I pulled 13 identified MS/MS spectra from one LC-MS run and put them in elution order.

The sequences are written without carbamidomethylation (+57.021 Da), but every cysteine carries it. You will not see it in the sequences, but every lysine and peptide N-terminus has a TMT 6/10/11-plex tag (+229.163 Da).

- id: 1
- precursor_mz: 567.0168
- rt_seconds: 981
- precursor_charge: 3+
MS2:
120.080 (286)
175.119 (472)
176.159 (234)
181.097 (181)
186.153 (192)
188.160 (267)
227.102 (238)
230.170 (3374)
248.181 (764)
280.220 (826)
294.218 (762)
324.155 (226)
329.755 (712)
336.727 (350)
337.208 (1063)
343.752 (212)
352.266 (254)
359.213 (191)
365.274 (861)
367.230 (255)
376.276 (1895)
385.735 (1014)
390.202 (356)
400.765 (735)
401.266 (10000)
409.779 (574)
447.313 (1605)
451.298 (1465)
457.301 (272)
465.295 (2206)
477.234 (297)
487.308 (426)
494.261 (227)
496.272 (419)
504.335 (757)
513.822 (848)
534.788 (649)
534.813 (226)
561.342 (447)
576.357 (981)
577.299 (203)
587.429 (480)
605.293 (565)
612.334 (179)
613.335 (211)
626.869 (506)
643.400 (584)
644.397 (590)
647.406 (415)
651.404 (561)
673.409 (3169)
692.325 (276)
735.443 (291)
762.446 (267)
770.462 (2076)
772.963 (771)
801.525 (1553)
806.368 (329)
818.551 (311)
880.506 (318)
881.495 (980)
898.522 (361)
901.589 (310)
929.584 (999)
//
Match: KVDQPPEAK (near certain)
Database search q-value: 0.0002
From protein: Heat shock protein 105 kDa (Hsph1, Q66HA8)
Position in protein: 578-586
Organism: Rattus norvegicus
Assigned peaks:
227.102,internal-PE
230.170,intact tag
294.218,b1 2+
324.155,internal-PPE
337.208,y4 2+
343.752,b2 2+
376.276,y1
385.735,y5 2+
401.266,b3 2+
447.313,y2
465.295,b4 2+
513.822,b5 2+
561.342,precursor-NH3 3+
576.357,y3
587.429,b1
626.869,b7 2+
673.409,y4
770.462,y5
801.525,b3
880.506,y6-H2O
881.495,y6-NH3
898.522,y6
901.589,a4
929.584,b4

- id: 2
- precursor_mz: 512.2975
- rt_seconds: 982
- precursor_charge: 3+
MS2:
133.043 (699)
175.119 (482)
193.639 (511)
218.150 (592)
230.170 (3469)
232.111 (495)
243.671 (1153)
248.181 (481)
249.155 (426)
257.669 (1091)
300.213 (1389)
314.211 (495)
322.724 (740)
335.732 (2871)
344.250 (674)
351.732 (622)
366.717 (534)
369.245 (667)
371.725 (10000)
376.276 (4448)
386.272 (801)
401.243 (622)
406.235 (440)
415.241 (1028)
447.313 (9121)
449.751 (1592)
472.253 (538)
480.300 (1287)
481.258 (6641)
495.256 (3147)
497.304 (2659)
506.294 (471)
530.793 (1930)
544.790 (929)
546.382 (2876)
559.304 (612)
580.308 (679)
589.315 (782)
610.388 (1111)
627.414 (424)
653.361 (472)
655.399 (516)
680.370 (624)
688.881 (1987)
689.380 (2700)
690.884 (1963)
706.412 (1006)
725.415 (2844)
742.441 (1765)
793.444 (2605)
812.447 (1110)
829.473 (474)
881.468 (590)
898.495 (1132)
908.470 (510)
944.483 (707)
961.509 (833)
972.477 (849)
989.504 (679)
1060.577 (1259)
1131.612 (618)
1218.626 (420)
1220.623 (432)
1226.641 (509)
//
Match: RQLDSCVAK (near certain)
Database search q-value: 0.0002
From protein: Protein FAM136A (Fam136a, B0BN94)
Position in protein: 105-113
Organism: Rattus norvegicus
Assigned peaks:
133.043,immonium C(cam)
193.639,b1 2+
230.170,intact tag
249.155,b2-NH3 2+
257.669,b2 2+
314.211,b3 2+
371.725,b4 2+
376.276,y1
386.272,b1
406.235,b5-H2O 2+
415.241,b5 2+
447.313,y2
495.256,b6 2+
497.304,b2-NH3
506.294,precursor-H2O 3+
544.790,b7 2+
546.382,y3
580.308,b8 2+
610.388,b3-NH3
627.414,b3
689.380,y4-NH3
706.412,y4
725.415,b4-NH3
742.441,b4
793.444,y5
812.447,b5-NH3
829.473,b5
908.470,y6
961.509,a6
972.477,b6-NH3
989.504,b6
1131.612,y8-H2O

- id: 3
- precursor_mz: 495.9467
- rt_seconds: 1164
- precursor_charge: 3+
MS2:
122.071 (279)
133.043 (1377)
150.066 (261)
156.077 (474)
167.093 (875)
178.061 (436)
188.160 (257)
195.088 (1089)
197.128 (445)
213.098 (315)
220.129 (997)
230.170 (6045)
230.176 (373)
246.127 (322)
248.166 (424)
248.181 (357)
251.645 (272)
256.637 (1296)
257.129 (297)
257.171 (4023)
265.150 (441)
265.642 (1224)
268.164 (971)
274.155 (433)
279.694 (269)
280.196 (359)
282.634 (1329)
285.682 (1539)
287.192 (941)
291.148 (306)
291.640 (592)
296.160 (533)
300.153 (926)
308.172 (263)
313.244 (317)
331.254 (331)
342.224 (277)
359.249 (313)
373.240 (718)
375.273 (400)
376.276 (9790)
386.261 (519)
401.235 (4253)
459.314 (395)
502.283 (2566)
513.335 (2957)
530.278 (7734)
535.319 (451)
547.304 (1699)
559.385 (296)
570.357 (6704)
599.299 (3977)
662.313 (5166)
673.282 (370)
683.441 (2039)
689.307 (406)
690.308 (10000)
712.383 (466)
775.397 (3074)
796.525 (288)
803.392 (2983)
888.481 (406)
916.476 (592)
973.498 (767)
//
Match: GNECLLGHK (near certain)
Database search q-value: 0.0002
From protein: Sortilin-related receptor (Sorl1, P0DSP1)
Position in protein: 640-648
Organism: Rattus norvegicus
Assigned peaks:
133.043,immonium C(cam)
167.093,internal-GH-CO
195.088,internal-GH
230.170,intact tag
257.171,y2 2+
285.682,y3 2+
287.192,b1
308.172,internal-LGH
342.224,y4 2+
359.249,y1-NH3
373.240,a2
376.276,y1
401.235,b2
502.283,a3
513.335,y2
530.278,b3
570.357,y3
662.313,a4
673.282,b4-NH3
683.441,y4
690.308,b4
775.397,a5
796.525,y5
803.392,b5
888.481,a6
916.476,b6
973.498,b7

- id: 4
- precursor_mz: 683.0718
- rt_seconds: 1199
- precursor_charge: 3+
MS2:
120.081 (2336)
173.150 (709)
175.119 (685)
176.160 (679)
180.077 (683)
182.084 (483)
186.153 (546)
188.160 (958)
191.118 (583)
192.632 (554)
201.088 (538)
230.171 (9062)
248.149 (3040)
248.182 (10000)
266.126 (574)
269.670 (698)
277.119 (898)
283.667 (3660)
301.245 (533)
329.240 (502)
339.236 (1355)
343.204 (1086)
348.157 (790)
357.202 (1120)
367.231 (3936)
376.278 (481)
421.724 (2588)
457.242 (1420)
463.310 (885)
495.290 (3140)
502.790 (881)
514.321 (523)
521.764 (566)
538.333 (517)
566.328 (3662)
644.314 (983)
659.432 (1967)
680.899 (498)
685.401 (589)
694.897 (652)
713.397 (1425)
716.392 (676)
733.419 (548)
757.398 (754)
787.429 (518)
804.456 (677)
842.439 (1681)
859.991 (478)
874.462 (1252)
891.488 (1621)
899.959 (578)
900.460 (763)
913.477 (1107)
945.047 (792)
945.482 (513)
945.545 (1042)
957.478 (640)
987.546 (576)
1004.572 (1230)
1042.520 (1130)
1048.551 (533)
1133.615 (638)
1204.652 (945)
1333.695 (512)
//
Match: VGQAEESTKPVSK (very likely)
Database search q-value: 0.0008
From protein: Nucleoporin 214 (Nup214, D4ACK1)
Position in protein: 1412-1424
Organism: Rattus norvegicus
Assigned peaks:
230.171,intact tag
301.245,a1
329.240,b1
376.278,y1
463.310,y2
514.321,b3
659.432,y4
694.897,b9 2+
859.991,y12 2+

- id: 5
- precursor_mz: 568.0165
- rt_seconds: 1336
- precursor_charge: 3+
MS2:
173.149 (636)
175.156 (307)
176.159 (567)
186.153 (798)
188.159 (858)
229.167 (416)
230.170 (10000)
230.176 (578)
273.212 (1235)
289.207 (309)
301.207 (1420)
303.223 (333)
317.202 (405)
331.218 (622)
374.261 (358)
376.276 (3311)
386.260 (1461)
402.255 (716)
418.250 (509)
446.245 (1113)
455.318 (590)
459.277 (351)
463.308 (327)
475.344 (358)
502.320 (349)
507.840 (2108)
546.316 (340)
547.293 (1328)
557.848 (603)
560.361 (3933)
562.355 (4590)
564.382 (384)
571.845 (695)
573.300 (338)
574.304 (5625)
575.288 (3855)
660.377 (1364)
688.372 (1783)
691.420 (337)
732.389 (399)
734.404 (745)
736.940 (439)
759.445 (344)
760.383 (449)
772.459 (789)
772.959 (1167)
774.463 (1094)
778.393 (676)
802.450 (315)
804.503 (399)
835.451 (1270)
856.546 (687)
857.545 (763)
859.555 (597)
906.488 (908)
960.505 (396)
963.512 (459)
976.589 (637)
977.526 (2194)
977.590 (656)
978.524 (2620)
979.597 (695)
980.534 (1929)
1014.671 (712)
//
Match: SEEIPKPSK (near certain)
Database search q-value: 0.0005
From protein: Pirin (Pir, Q5M827)
Position in protein: 136-144
Organism: Rattus norvegicus
Assigned peaks:
230.170,intact tag
289.207,a1
317.202,b1
376.276,y1
418.250,a2
446.245,b2
463.308,y2
507.840,y5 2+
547.293,a3
560.361,y3
564.382,y6 2+
571.845,b6 2+
575.288,b3
660.377,a4
688.372,b4
1014.671,y5

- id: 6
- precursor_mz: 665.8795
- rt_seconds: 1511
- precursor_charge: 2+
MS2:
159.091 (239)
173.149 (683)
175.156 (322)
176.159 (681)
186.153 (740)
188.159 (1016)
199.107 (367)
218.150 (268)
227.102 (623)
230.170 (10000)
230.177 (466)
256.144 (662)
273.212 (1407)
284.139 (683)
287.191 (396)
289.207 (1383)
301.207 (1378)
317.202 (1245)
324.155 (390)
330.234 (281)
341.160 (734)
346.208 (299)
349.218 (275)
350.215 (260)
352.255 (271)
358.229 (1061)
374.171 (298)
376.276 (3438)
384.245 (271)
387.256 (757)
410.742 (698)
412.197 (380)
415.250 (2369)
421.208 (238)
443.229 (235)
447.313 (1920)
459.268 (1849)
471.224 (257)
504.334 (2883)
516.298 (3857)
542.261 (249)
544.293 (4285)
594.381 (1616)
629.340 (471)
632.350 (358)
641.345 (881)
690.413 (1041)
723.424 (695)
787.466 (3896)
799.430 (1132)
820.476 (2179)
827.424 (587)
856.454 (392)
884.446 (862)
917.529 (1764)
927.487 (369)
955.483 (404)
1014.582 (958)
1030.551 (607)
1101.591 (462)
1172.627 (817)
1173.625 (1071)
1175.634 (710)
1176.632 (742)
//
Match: AGGEPWGAK (near certain)
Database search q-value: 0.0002
From protein: Cell cycle and apoptosis regulator 2 (Ccar2, F1LM55)
Position in protein: 207-215
Organism: Rattus norvegicus
Assigned peaks:
159.091,immonium W
230.170,intact tag
273.212,a1
301.207,b1
330.234,a2
341.160,internal-PWG
358.229,b2
376.276,y1
387.256,a3
412.197,internal-PWGA
415.250,b3
447.313,y2
504.334,y3
516.298,a4
544.293,b4
641.345,b5
690.413,y4
787.466,y5
799.430,a6
827.424,b6
856.454,a7
884.446,b7
927.487,a8
955.483,b8
1030.551,y8
Probably co-isolated: SPPPEFAK [z=2] - y3 594.381, y4 723.424, y5 820.476, y6 917.529, y7 1014.582

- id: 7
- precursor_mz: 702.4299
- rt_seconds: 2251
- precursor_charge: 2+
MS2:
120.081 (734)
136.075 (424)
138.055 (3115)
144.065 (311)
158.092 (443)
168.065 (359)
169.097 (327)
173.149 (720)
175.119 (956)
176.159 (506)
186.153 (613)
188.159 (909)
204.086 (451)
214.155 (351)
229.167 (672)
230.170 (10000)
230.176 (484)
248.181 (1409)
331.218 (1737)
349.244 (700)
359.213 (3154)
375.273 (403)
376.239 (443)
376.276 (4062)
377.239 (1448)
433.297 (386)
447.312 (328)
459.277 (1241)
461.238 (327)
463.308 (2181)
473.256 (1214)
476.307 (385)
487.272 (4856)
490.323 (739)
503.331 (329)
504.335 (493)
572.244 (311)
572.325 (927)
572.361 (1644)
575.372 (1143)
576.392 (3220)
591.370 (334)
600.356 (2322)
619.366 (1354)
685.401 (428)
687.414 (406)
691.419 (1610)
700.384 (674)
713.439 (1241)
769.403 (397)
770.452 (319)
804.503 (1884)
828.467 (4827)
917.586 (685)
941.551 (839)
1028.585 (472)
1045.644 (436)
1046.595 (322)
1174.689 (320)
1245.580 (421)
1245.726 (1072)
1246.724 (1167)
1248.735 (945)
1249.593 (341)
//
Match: EQILDLSK (near certain)
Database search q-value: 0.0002
Assigned peaks:
230.170,intact tag
331.218,a1
359.213,b1
376.276,y1
459.277,a2
463.308,y2
487.272,b2
572.361,a3
576.392,y3
600.356,b3
691.419,y4
713.439,b4
804.503,y5
828.467,b5
917.586,y6
941.551,b6
1028.585,b7
1045.644,y7

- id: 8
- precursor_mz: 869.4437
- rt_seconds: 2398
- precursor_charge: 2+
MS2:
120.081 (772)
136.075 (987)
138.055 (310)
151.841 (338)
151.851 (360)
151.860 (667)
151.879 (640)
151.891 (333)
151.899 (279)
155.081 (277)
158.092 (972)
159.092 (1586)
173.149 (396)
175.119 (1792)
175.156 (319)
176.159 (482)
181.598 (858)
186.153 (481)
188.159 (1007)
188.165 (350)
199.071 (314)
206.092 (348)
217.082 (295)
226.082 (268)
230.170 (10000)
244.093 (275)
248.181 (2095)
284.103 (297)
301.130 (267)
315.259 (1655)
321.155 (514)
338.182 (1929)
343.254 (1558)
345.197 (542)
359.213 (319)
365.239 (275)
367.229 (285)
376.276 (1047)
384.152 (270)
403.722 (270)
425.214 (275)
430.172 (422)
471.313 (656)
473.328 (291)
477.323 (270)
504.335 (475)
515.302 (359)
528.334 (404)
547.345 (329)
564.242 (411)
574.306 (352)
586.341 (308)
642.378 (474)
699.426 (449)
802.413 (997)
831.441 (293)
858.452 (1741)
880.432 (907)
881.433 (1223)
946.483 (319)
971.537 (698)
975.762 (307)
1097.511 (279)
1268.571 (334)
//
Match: LQGNTDLWNEYR (near certain)
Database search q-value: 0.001
From protein: RCG25289 (Epm2aip1, A6I3J2)
Position in protein: 511-522
Organism: Rattus norvegicus
Assigned peaks:
136.075,immonium Y
158.092,y1-NH3
159.092,immonium W
175.119,y1
230.170,intact tag
315.259,a1
321.155,y2-NH3
338.182,y2
343.254,b1
430.172,internal-WNE
471.313,b2
528.334,b3
564.242,y4-NH3
642.378,b4
858.452,b6
880.432,y6
971.537,b7

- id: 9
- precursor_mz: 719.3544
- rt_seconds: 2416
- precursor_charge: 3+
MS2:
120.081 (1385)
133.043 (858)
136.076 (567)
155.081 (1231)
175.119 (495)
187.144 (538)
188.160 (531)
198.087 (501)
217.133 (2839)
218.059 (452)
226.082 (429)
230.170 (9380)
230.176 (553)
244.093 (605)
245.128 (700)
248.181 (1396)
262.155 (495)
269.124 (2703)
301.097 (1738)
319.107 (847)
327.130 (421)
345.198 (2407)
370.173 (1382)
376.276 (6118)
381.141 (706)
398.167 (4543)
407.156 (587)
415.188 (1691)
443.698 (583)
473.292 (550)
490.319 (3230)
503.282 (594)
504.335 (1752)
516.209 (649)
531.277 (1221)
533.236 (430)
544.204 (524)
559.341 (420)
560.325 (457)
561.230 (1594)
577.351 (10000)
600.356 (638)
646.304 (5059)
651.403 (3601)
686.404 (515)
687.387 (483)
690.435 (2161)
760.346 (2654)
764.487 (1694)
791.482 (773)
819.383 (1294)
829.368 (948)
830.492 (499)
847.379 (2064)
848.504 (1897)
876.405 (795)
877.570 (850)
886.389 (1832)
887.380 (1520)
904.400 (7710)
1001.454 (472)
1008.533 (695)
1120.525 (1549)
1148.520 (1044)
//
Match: DWDNSGPFCGTISNK (near certain)
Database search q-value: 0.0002
From protein: Protein associated with LIN7 2, MAGUK p55 family member (Pals2, B5DFE0)
Position in protein: 316-330
Organism: Rattus norvegicus
Assigned peaks:
120.081,immonium F
133.043,immonium C(cam)
155.081,internal-GP
217.133,internal-PF-CO
218.059,internal-CG
230.170,intact tag
245.128,internal-PF
301.097,internal-CGT-H2O
319.107,internal-CGT
345.198,b1
376.276,y1
473.292,y2-NH3
490.319,y2
503.282,a2
531.277,b2
559.341,y3-H2O
560.325,y3-NH3
577.351,y3
646.304,b3
690.435,y4
760.346,b4
791.482,y5
819.383,a5
829.368,b5-H2O
830.492,y6-H2O
847.379,b5
848.504,y6
876.405,a6
886.389,b6-H2O
887.380,b6-NH3
904.400,b6
1001.454,b7
1008.533,y7
1120.525,a8
1148.520,b8

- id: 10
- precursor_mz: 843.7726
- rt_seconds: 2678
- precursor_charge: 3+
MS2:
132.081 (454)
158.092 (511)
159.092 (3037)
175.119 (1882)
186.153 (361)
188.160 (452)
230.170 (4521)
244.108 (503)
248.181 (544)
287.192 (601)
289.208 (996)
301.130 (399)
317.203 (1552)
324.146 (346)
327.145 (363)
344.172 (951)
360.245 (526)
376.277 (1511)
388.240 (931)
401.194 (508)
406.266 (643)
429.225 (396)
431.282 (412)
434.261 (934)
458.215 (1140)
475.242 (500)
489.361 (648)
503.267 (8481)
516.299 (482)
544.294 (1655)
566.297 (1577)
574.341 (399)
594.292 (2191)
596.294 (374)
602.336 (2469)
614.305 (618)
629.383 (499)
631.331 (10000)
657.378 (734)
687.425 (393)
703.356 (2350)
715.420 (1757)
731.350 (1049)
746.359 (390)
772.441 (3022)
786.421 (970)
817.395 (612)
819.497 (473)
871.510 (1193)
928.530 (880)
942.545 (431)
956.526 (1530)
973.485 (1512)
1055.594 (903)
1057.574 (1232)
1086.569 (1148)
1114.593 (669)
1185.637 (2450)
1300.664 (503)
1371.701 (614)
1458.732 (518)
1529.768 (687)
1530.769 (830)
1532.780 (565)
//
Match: EGQIEGIVWHCGDGCLIK (very likely)
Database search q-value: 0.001
Assigned peaks:
159.092,immonium W
230.170,intact tag
376.277,y1
388.240,a2
489.361,y2
516.299,a3
544.294,b3
629.383,a4
657.378,b4
786.421,b5
819.497,y5
928.530,a7
956.526,b7
1055.594,b8

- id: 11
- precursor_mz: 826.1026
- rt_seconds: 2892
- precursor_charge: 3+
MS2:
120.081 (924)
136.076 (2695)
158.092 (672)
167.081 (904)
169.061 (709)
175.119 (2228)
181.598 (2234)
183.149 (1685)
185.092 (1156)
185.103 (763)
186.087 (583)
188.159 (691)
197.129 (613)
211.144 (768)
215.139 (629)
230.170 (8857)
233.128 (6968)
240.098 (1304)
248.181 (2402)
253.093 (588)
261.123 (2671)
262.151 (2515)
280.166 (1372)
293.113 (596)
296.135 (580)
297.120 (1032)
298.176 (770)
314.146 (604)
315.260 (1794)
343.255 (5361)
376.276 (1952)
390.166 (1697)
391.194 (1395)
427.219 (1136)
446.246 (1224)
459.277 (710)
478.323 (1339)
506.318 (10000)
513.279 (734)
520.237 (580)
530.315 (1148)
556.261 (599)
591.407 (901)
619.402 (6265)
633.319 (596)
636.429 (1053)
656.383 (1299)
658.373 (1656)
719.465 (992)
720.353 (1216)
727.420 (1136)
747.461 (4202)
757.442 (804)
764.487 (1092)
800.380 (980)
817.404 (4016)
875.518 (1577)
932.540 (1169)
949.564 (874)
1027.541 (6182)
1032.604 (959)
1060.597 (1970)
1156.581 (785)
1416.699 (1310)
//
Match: LYLQQGQPYEPLPSLEESR (near certain)
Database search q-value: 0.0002
Assigned peaks:
136.076,immonium Y
158.092,y1-NH3
167.081,internal-PS-H2O
175.119,y1
183.149,internal-PL-CO
185.092,internal-PS
186.087,internal-QG
211.144,internal-PL
230.170,intact tag
233.128,internal-PY-CO
261.123,internal-PY
262.151,y2
280.166,internal-LPS-H2O
293.113,internal-YE
298.176,internal-LPS
314.146,internal-QQG
315.260,a1
343.255,b1
390.166,internal-PYE
391.194,y3
427.219,internal-PSLE
478.323,a2
506.318,b2
520.237,y4
556.261,internal-PSLEE
591.407,a3
619.402,b3
633.319,y5
719.465,a4
720.353,y6
747.461,b4
800.380,y7-NH3
817.404,y7
875.518,b5
932.540,b6
1027.541,y9
1032.604,a7
1060.597,b7
1156.581,y10
1416.699,y12

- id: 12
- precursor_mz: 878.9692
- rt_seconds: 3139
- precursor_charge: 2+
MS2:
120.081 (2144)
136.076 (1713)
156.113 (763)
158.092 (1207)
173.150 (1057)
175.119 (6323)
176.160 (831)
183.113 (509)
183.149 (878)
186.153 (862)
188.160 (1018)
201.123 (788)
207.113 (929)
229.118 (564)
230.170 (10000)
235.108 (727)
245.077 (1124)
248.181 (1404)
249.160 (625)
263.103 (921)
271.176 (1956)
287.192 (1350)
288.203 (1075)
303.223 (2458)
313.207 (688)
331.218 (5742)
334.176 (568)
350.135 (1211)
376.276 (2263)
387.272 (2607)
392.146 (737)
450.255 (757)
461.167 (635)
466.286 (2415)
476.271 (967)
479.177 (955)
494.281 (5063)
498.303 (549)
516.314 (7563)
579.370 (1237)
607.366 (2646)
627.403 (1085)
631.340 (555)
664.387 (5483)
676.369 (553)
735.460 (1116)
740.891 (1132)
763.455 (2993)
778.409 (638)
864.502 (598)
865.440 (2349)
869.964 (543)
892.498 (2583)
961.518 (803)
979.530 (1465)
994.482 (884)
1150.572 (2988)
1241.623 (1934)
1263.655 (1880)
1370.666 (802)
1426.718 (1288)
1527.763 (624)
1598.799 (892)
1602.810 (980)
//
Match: TYLGVESFDEVLR (near certain)
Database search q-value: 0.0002
From protein: Adhesion G protein-coupled receptor B1 (Adgrb1, C0HL12)
Position in protein: 113-125
Organism: Rattus norvegicus
Assigned peaks:
120.081,immonium F
136.076,immonium Y
158.092,y1-NH3
175.119,y1
201.123,internal-VE-CO
207.113,internal-SF-CO
229.118,internal-VE
230.170,intact tag
235.108,internal-SF
245.077,internal-DE
263.103,internal-FD
271.176,y2-NH3
288.203,y2
303.223,a1
331.218,b1
334.176,internal-YLG
350.135,internal-SFD
387.272,y3
392.146,internal-FDE
466.286,a2
476.271,b2-H2O
479.177,internal-ESFD
494.281,b2
498.303,y4-H2O
516.314,y4
579.370,a3
607.366,b3
631.340,y5
664.387,b4
735.460,a5
763.455,b5
778.409,y6
864.502,a6
865.440,y7
869.964,precursor-H2O 2+
892.498,b6
961.518,b7-H2O
979.530,b7
994.482,y8
1150.572,y10
1241.623,b9
1263.655,y11
1370.666,b10
1426.718,y12

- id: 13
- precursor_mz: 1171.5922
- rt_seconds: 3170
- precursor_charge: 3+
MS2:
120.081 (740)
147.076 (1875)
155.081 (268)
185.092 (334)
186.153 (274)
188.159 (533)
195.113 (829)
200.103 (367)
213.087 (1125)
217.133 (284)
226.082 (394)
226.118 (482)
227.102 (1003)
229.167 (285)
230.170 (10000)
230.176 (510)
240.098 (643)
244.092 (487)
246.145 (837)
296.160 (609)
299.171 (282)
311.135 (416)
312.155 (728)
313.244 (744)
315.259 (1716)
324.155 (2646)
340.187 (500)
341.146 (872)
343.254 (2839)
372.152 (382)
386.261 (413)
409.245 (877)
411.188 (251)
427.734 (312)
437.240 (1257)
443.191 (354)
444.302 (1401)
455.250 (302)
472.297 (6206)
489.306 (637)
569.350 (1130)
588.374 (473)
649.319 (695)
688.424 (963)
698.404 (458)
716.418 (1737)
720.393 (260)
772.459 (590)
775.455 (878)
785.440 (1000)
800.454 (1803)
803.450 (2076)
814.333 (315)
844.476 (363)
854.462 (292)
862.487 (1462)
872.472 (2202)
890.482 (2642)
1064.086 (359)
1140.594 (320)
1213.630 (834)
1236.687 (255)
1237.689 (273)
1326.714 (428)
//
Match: IEPFSSPPELPDVMKPQDSGGSANEQAVQ (very likely)
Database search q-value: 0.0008
Assigned peaks:
120.081,immonium F
147.076,y1
185.092,internal-SP
195.113,internal-PP
200.103,internal-QA
213.087,internal-PD
226.118,internal-PQ
227.102,internal-EP
230.170,intact tag
244.092,internal-QD
246.145,y2
299.171,y3-H2O
312.155,internal-PDV
315.259,a1
324.155,internal-PPE
340.187,internal-PEL
341.146,internal-PQD
343.254,b1
372.152,internal-NEQ
411.188,internal-SPPE
437.240,internal-PPEL
443.191,internal-ANEQ
444.302,a2
472.297,b2
489.306,internal-MK
569.350,b3
588.374,internal-VMK
649.319,internal-PPELPD
688.424,a4
698.404,b4-H2O
716.418,b4
775.455,a5
785.440,b5-H2O
800.454,internal-PDVMK
803.450,b5
862.487,a6
872.472,b6-H2O
890.482,b6
1213.630,b9
1326.714,b10

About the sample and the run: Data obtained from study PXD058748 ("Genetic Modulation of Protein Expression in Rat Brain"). The sample derives from Rattus norvegicus. Experimental condition: material: whole brain. The protein sample was treated with trypsin for digestion. Spectra were acquired by HCD fragmentation; the instrument was Orbitrap Fusion.